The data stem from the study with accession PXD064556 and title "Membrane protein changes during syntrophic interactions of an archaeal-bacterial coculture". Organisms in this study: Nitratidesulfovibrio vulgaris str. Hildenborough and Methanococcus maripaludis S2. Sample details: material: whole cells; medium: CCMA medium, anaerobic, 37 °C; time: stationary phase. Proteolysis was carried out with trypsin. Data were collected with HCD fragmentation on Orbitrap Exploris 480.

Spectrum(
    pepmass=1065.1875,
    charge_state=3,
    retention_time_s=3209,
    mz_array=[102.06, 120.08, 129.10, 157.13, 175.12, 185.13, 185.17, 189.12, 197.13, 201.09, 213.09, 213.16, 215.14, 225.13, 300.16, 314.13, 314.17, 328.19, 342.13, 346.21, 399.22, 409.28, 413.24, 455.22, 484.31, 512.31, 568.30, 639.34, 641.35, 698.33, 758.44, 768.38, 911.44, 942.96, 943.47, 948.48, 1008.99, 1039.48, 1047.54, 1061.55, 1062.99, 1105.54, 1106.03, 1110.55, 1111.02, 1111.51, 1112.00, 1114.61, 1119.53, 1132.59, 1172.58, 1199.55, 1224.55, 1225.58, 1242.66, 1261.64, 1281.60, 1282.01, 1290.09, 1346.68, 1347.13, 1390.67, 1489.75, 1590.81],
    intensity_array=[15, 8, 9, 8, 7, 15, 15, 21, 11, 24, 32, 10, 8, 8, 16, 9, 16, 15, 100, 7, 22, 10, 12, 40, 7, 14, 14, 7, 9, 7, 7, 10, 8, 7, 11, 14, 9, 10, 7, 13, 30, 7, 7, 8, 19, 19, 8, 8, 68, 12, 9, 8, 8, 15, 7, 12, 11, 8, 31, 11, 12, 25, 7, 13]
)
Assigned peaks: 189.12 y2 +LG, 1047.54 y19(2+), 213.16 b2 +LV, 328.19 b3 +D, 399.22 b4 +A, 512.31 b5 +L, 641.35 b6 +E, 1199.55 b11, 1062.99 b19(2+), 1119.53 b20(2+) +L, 1225.58 b22(2+) +PD, 1290.09 b23(2+) +E, 300.16 y3-H2O, 1111.02 b20-NH3(2+), 1281.60 b23-NH3(2+), 185.17 a2, 314.17 internal-ALE, 342.13 internal-PDE, 455.22 internal-LPDE, 568.30 internal-PDELL, 639.34 internal-PDELLA, 102.06 E immonium, 120.08 F immonium
Best hit: LVDALEDNDDVQNVHANFDLPDELLAELG (fairly confident, 90%)
Molecular formula: C138H213N35O52
Explained intensity: 53%
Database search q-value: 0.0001
Protein: Probable transcriptional regulatory protein DVU_2259 (DVU_2259, P62035)
Protein positions: 219-247
Taxon: Nitratidesulfovibrio vulgaris
Neutral mass: 3192.541 Da